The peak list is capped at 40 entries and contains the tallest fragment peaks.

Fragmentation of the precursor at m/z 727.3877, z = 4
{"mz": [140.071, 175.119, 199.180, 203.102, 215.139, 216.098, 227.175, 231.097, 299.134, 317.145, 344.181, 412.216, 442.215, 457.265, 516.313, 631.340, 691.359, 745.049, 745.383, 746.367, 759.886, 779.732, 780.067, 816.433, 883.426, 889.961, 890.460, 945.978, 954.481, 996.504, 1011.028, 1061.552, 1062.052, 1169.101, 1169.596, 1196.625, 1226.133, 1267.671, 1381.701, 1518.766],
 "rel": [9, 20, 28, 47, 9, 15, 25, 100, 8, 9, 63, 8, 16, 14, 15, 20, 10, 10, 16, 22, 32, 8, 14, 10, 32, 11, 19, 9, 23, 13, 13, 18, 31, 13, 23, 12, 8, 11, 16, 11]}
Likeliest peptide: TELLLSQTIEFIHNASLLHDDLIDR
Certainty: very strong, 99%
Next best: -
Formula: C129H208N34O42 | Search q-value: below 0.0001 | Source protein: Octaprenyl diphosphate synthase (B9G79_15600, A0A1Z3NBS1)
Identified fragments:
175.12,y_1
199.18,internal LL-CO
203.10,a_2
215.14,internal TI
216.10,internal SQ
227.18,internal LL
231.10,b_2
299.13,internal SQT-H2O
317.15,internal SQT
344.18,b_3
442.22,y_7^2
457.27,b_4
516.31,y_4
631.34,y_5
691.36,y_12^2
746.37,y_6
759.89,y_13^2
779.73,y_20^3
780.07,y_20^3 M+1
816.43,y_14^2
883.43,y_7
889.96,y_15^2
890.46,b_16-H2O^2
945.98,y_16-NH3^2
954.48,y_16^2
996.50,y_8
1011.03,y_17^2
1061.55,y_18^2
1062.05,y_18^2 M+1
1169.10,y_20^2
1169.60,y_20^2 M+1
1196.63,y_10
1267.67,y_11
1381.70,y_12
1518.77,y_13

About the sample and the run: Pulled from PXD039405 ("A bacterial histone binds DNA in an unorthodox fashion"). Conditions of this sample: organism: Bdellovibrio bacteriovorus; material: cells; extract: whole cell extract; method: Q Exactive, HCD, 120 min gradient. Proteins were subjected to digestion with trypsin. The fragmentation method was HCD.